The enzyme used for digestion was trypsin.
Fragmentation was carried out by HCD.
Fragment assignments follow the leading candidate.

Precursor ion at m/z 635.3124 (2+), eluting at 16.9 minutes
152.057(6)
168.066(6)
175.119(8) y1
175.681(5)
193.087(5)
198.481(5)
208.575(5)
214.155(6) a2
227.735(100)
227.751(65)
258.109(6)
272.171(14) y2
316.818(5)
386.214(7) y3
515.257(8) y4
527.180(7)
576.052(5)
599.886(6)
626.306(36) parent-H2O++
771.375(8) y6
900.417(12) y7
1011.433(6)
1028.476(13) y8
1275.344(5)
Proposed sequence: QLQEQQENPR
Probability correct: 99%
Modifications: none; Elemental formula: C51H84N18O20; Share of listed intensity explained: 32%; Backbone bonds with an ion: 7 of 9; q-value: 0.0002; Precursor neutral mass: 1268.610 Da; Residues whose order the peaks leave open: Q1-L2